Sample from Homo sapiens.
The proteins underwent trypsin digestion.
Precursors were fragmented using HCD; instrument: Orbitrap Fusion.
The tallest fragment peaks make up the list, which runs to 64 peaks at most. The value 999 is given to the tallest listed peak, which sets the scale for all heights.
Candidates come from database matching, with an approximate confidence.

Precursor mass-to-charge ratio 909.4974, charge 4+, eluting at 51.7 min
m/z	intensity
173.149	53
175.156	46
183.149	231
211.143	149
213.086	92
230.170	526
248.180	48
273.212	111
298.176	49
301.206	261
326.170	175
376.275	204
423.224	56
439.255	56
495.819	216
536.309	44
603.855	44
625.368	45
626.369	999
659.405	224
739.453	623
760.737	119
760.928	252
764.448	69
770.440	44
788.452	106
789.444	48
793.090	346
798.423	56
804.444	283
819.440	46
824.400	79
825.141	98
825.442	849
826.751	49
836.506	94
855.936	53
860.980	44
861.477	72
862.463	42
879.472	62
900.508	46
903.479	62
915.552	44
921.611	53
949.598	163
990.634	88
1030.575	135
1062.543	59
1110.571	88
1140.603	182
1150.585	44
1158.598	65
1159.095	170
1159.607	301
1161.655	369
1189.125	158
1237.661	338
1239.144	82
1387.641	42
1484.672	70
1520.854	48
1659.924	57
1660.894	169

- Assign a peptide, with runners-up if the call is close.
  {"(+229.16)-APLDIPIPDPPPK(+229.16)DDEMETDK(+229.16)QEK(+229.16)": 0.99}

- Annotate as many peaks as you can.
  m/z 376.28: y1
m/z 990.63: y4
m/z 495.82: y4++
m/z 603.86: y6++
m/z 798.42: y9++
m/z 855.94: y10++
m/z 1140.60: y13++
m/z 760.74: y13+++
m/z 1189.13: y14++
m/z 793.09: y14+++
m/z 1237.66: y15++
m/z 825.44: y15+++
m/z 301.21: b1
m/z 626.37: b4
m/z 739.45: b5
m/z 836.51: b6
m/z 949.60: b7
m/z 1161.66: b9
m/z 273.21: a1
m/z 183.15: int PL-CO
m/z 211.14: int PL
m/z 213.09: int PD
m/z 326.17: int PLD
m/z 423.22: int PIPD
m/z 439.26: int PLDI
m/z 536.31: int PLDIP
m/z 764.45: int PPPK(+229.16)D
m/z 879.47: int PPPK(+229.16)DD
m/z 230.17: intact tag

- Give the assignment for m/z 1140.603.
  That peak, m/z 1140.603, is y13++: the last 13 residues (PKDDEMETDKQEK), charge 2+.

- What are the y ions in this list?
  y1, y4, y6, y9, y10, y13, y14 and y15.